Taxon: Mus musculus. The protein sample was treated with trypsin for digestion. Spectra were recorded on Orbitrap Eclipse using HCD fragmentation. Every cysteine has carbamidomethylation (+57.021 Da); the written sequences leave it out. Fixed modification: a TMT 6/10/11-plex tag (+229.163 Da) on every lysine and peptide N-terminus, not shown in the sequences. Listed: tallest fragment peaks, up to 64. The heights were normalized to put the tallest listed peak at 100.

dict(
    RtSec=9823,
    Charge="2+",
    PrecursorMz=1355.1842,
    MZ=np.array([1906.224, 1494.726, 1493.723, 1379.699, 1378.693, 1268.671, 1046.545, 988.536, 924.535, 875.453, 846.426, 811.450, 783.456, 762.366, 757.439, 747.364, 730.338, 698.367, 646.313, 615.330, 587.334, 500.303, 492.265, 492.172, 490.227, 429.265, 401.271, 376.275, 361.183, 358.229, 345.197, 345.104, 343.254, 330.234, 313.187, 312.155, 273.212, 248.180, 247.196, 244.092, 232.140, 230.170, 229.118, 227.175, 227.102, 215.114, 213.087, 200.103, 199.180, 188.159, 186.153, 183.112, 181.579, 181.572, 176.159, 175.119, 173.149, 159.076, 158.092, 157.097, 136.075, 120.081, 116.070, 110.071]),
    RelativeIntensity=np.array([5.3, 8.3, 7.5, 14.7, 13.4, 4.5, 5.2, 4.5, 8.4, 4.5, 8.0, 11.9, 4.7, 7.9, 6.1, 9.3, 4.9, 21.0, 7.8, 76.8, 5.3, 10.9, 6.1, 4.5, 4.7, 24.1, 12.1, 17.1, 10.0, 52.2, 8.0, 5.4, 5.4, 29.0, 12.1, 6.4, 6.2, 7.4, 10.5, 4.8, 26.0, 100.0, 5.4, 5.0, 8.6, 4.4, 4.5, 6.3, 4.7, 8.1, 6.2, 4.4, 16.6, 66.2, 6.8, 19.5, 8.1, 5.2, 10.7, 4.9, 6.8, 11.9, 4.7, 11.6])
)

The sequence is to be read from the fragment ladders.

Precursor m/z = 1355.1842, charge = 2+, neutral mass = 2708.354 Da.

In the y series, reading runs from the C-terminus and begins at water plus a proton (19.018):
y1 175.119: +156.101 = R
y2 232.140: +57.021 = G
y3 361.183: +129.043 = E
y4 490.227: +129.044 = E
y? 646.313: +156.086 = tentatively R, or G + V, order unknown
y? 747.364: +101.051 = T
y? 846.426: +99.062 = V
y? 1046.545: +200.119 = tentatively L/I + S, or T + V, order unknown
y? 1378.693: +332.148 = an unread stretch
y? 1493.723: +115.030 = D
The gap from the last y ion to the whole peptide (MH+) is 1215.64, which corresponds to an unread stretch

b ladder from the N-terminus, baseline proton = 1.007:
b1 358.229: +357.222 = Q with the terminal +229.16
b2 429.265: +71.036 = A
b3 500.303: +71.038 = A
b4 615.330: +115.027 = D
b5 762.366: +147.036 = M(+15.99)
b6 875.453: +113.087 = L/I
b7 988.536: +113.083 = L/I

The complement of y 1493.723 lies 228.11 from b 988.536: tentatively D + L/I, or E + V, or M + P, order unknown

Reading, N- to C-terminus: QAADM(ox)LL(228.11 Da)D(332.148 Da)(200.119 Da)VT(156.086 Da)EEGR (unresolved stretches are given as masses). I and L are not distinguished.

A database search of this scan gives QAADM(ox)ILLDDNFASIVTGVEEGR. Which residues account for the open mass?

The gap of 228.11 is LD, calculated 228.111.
The gap of 332.148 is NFA, calculated 332.148.
The gap of 200.119 is SI, calculated 200.116.
The gap of 156.086 is GV, calculated 156.090.
Total: 2708.353 Da calculated, 2708.354 Da from the precursor.

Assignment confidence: secure
Assignments: imm. F 120.081 | internal GV 157.097 | y1-NH3+ 158.092 | internal AS 159.076 | y1+ 175.119 | internal IL-CO 199.180 | y2-NH3+ 215.114 | internal IL 227.175 | internal LD 229.118 | tag ion 230.170 | y2+ 232.140 | a1+ 330.234 | internal DDN 345.104 | b1+ 358.229 | y3+ 361.183 | a2+ 401.271 | b2+ 429.265 | y4+ 490.227 | internal DDNF 492.172 | b3+ 500.303 | a4+ 587.334 | b4+ 615.330 | y6+ 646.313 | b5-CH4SO+ 698.367 | y7-NH3+ 730.338 | y7+ 747.364 | b5+ 762.366 | b6-CH4SO+ 811.450 | y8+ 846.426 | b6+ 875.453 | b7-CH4SO+ 924.535 | b7+ 988.536 | y10+ 1046.545 | y13+ 1378.693 | y13+ isotope 1379.699 | y14+ 1493.723 | y14+ isotope 1494.726